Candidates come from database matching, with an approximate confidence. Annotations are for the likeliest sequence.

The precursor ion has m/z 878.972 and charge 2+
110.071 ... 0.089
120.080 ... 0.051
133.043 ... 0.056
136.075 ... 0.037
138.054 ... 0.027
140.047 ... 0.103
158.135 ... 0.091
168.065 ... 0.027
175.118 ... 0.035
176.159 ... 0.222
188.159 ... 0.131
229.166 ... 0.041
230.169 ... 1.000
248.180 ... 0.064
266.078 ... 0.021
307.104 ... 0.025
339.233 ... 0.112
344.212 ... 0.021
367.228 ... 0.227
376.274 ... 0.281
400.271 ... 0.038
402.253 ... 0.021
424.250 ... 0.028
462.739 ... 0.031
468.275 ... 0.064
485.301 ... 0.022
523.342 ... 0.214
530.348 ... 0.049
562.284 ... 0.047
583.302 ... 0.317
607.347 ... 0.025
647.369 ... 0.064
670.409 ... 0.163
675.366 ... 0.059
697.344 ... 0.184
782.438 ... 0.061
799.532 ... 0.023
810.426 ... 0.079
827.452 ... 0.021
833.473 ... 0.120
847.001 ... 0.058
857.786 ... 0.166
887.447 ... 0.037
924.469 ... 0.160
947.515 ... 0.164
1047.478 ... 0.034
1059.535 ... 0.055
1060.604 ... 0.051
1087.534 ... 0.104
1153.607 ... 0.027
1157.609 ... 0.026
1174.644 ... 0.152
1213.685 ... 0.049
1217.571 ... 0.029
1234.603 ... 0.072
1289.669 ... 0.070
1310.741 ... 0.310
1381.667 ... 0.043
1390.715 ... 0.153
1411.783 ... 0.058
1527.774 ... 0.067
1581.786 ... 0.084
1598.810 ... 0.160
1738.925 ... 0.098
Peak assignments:
376.274: y(1) +K[TMT6plex]
523.342: y(2) +F
670.409: y(3) +F
833.473: y(4) +Y
947.515: y(5) +N
1060.604: y(6) +I
1174.644: y(7) +N
1289.669: y(8) +D
1390.715: y(9) +T
367.228: b(1) +[TMT6plex]-H
468.275: b(2) +T
583.302: b(3) +D
697.344: b(4) +N
810.426: b(5) +I
924.469: b(6) +N
462.739: b(6) 2+
1087.534: b(7) +Y
1234.603: b(8) +F
1381.667: b(9) +F
1157.609: y(7)-NH3
1217.571: b(8)-NH3
339.233: a(1)
782.438: a(5)
1059.535: a(7)
110.071: imm(H)
120.080: imm(F)
136.075: imm(Y)
230.169: whole tag
Potential peptides: {"[TMT6plex]-HTDNINYFFK[TMT6plex]": "confident, 99%"}
Modifications: a TMT 6/10/11-plex tag on the N-terminus and a TMT 6/10/11-plex tag on K10
Chemical formula: C77[13C]8H123N17[15N]2O21
Calculated monoisotopic mass: 1755.9350 Da
Explained intensity: 63%
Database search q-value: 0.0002
Source protein: Calponin-homology (CH) domain-containing protein (NEMVEDRAFT_v1g136666, A7SXE6)
Protein positions: 89-98
Protein's organism: Nematostella vectensis
Precursor neutral mass: 1755.929 Da
Order not shown by the fragments: none

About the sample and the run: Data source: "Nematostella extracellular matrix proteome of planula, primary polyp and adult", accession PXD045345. Sampled organism(s): Nematostella vectensis. Sample details: material: decellularized mesoglea (extracellular matrix). The proteins were cleaved with trypsin. Instrument used: Q Exactive.